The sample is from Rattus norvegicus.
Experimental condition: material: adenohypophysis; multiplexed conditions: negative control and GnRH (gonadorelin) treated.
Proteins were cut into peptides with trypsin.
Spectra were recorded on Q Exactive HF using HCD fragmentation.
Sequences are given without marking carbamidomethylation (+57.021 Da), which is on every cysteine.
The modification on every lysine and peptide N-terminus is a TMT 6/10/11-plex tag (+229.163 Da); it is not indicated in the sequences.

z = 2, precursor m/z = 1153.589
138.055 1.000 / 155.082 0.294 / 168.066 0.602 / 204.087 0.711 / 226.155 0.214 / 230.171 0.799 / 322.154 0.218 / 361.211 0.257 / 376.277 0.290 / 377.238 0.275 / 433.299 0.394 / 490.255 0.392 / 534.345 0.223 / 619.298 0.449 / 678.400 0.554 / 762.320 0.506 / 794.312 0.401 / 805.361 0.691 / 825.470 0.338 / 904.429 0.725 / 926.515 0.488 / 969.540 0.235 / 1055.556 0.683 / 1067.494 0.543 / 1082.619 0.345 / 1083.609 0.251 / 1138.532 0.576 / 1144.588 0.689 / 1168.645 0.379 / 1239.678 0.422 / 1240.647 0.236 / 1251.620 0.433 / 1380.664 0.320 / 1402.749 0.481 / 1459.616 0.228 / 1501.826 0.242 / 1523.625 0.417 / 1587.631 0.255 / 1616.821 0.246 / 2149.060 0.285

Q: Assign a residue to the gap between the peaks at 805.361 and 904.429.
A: Delta = 99.068; match: valine (V) (residue mass 99.068).

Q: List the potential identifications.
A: MEEGEVYAIETFGSTGK
Estimated probability: 0.99
Not ruled out: none found

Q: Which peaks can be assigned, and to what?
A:
  230.171 tag ion
  361.211 b1
  376.277 y1
  433.299 y2
  490.255 b2
  534.345 y3
  619.298 b3
  678.400 y5
  805.361 b5
  825.470 y6
  904.429 b6
  926.515 y7
  1055.556 y8
  1067.494 b7
  1138.532 b8
  1144.588 p-H2O++
  1168.645 y9
  1239.678 y10
  1251.620 b9
  1380.664 b10
  1402.749 y11
  1501.826 y12